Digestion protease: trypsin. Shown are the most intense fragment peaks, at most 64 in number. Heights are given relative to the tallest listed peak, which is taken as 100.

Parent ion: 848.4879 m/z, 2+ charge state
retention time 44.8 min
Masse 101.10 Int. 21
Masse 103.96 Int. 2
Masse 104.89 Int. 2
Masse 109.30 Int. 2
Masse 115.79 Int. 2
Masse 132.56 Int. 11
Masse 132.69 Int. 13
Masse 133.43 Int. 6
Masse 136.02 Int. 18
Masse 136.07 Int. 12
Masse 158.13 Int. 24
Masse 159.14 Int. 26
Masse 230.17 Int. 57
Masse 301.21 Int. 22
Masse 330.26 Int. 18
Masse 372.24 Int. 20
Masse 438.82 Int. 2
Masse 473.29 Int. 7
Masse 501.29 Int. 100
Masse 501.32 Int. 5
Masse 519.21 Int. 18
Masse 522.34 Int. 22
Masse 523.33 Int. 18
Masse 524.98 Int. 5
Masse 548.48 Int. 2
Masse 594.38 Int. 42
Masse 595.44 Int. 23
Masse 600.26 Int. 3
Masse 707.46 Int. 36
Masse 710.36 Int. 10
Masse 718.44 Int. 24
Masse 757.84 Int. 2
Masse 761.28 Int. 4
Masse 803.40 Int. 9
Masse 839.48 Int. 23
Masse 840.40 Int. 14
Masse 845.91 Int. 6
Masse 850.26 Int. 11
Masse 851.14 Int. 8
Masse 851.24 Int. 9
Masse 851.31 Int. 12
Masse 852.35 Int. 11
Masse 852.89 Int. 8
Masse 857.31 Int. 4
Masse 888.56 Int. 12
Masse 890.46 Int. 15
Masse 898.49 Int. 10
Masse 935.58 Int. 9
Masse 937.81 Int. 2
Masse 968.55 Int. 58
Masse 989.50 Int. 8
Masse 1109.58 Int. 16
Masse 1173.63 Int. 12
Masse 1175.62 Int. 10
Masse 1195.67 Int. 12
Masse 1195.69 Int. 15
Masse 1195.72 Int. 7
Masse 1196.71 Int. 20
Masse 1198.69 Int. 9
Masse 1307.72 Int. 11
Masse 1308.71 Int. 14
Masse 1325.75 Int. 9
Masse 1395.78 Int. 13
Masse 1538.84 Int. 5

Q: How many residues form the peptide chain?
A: It contains 11 residues.

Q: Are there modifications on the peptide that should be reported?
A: The answer is yes: a TMT 6/10/11-plex tag on the N-terminus and a TMT 6/10/11-plex tag on K11.

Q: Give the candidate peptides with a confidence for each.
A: (+229.16)-AAEPYEVIAFK(+229.16)
How sure: confident
Also possible: none

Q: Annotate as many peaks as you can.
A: b3 (501.29) | whole tag (230.17) | y3 (594.38) | y4 (707.46) | precursor-H2O++ (839.48) | b1 (301.21) | b2 (372.24) | internal EPYE (519.21) | b6 (890.46) | y8 (1195.69) | y9-NH3 isotope (1308.71) | y10 (1395.78) | b9 (1173.63) | y9-NH3 (1307.72) | y6 (935.58) | b7 (989.50) | a3 (473.29)